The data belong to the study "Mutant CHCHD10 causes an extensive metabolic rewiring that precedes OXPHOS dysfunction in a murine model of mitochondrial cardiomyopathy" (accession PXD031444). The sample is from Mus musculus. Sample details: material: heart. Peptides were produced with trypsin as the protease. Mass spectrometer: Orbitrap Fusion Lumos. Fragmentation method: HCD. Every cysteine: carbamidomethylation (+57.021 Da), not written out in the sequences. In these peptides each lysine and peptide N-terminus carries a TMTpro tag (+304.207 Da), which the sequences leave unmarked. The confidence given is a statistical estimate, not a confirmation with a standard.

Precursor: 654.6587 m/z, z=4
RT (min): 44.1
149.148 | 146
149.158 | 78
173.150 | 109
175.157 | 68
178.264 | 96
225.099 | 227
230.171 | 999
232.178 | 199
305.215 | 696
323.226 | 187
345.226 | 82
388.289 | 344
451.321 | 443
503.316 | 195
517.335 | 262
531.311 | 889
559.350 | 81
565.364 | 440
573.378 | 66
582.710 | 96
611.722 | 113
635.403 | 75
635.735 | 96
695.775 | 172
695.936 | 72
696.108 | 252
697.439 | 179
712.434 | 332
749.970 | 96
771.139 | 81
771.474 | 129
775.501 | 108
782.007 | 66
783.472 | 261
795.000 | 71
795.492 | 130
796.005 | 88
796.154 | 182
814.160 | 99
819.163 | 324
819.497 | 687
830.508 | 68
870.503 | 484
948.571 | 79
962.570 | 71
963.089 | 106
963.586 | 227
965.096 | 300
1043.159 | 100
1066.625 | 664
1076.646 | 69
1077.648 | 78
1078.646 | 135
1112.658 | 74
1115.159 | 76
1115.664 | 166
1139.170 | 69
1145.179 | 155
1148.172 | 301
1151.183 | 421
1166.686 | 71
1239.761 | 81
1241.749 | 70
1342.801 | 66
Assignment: PEPGKKPVSAFNK [99%]
Mods: only the fixed ones; Molecular formula: C96[13C]28H203N21[15N]8O30; Error: +4.0 ppm; Matched intensity: 44%; Backbone bonds with an ion: 8 of 12; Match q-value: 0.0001; Neutral mass: 2614.606 Da
Marked peaks: 451.32 y1; 565.36 y2; 712.43 y3; 783.47 y4; 870.50 y5; 1066.63 y7; 749.97 y8^2; 1043.16 y11^2; 695.78 y11^3; 531.31 b2; 559.35 b5^2; 775.50 b6^2; 517.34 b6^3; 582.71 b8^3; 611.72 b9^3; 635.40 b10^3; 503.32 a2; 305.22 whole tag; 635.74 b10^3 isotope; 696.11 y11^3 isotope